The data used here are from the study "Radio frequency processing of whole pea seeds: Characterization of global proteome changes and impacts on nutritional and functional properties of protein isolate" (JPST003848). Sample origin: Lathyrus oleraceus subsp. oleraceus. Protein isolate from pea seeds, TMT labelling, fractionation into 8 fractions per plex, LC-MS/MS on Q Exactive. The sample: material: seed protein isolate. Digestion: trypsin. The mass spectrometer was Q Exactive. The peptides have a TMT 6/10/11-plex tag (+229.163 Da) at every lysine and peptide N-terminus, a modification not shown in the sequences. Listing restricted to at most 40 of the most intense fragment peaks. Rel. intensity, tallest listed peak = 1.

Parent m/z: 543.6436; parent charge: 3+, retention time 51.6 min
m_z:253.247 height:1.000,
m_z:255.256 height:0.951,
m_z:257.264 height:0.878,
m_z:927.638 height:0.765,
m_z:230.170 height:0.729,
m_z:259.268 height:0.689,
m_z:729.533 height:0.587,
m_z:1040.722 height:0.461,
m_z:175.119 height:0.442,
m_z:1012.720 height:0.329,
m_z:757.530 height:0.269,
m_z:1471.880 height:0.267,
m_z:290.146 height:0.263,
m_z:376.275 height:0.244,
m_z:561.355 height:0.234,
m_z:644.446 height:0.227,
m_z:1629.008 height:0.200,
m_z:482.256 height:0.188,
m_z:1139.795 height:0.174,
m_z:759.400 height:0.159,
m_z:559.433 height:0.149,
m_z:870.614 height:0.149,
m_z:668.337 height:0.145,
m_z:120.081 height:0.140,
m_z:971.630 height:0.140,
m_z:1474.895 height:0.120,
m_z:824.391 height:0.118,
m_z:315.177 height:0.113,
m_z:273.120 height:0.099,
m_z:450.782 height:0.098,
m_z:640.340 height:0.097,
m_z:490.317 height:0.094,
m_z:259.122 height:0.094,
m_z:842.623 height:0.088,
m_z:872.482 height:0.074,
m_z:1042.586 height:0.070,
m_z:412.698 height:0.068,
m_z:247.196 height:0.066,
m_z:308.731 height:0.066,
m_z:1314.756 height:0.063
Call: HDWSSLIANK
Certainty: 90%
Other contenders: none in contention
Modifications: only the fixed ones
Chemical formula: C68[13C]8H119N17[15N]2O20
Theoretical neutral mass: 1627.9088 Da
Precursor error: +0.1 ppm
Cleavages seen: 5 of 9
Observed mass: 1627.909 Da
Residues the ladder does not order: H1-D2, S4-I7
Ions assigned: 230.170 tag ion, 376.275 y_1, 561.355 y_3, 482.256 b_2, 668.337 b_3, 824.391 b_5-H2O, 640.340 a_3, 490.317 y_2, 412.698 b_5-H2O 2+